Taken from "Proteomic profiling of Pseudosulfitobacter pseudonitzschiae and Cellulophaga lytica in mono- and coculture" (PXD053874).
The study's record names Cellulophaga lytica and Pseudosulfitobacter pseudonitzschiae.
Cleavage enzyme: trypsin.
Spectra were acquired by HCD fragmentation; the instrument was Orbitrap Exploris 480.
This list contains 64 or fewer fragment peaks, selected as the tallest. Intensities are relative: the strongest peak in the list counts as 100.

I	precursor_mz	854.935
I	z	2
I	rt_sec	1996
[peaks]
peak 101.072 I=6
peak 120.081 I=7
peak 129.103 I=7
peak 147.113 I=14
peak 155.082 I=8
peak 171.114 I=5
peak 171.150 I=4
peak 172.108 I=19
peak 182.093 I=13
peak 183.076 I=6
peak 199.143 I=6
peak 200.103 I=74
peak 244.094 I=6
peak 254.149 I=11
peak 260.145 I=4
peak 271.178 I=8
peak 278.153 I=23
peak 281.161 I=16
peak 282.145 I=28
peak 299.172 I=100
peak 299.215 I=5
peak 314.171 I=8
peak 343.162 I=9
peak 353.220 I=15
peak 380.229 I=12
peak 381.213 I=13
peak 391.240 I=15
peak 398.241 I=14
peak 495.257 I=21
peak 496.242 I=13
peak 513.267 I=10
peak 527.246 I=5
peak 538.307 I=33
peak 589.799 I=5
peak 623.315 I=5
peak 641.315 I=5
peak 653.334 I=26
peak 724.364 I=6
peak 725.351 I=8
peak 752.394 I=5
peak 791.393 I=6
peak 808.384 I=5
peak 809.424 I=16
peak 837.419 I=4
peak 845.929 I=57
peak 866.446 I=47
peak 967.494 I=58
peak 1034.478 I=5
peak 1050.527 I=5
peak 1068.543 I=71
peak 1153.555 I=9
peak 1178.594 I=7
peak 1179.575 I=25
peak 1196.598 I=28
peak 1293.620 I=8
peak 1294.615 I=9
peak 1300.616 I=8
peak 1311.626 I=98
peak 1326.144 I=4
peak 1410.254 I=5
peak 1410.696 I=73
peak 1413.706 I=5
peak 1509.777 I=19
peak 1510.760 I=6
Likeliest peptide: QAVVDQTTGGVDFLMK
Confidence: 99%
Alternative assignments: n/a
PTMs: none; Molecular formula: C74H121N19O25S; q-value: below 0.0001; Taxon: Cellulophaga lytica; Neutral mass: 1707.855 Da
Assignments: 147.113: y1; 278.153: y2; 391.240: y3; 538.307: y4; 653.334: y5; 809.424: y7; 866.446: y8; 967.494: y9; 1068.543: y10; 1196.598: y11; 1311.626: y12; 1410.696: y13; 1509.777: y14; 200.103: b2; 299.172: b3; 398.241: b4; 513.267: b5; 129.103: y1-H2O; 260.145: y2-H2O; 1050.527: y10-H2O; 1178.594: y11-H2O; 1179.575: y11-NH3; 589.799: y11-H2O 2+; 1293.620: y12-H2O; 182.093: b2-H2O; 183.076: b2-NH3; 281.161: b3-H2O; 282.145: b3-NH3; 380.229: b4-H2O; 381.213: b4-NH3; 495.257: b5-H2O; 496.242: b5-NH3; 623.315: b6-H2O; 724.364: b7-H2O; 725.351: b7-NH3; 1153.555: b12-H2O; 1300.616: b13-H2O; 1413.706: b14-H2O; 101.072: a1; 172.108: a2; 271.178: a3; 845.929: parent-H2O 2+; 171.114: internal AV; 171.150: internal VV-CO; 199.143: internal VV; 244.094: internal DQ; 314.171: internal VVD; 343.162: internal VDQ; 120.081: F immonium; 1294.615: y12-H2O 13C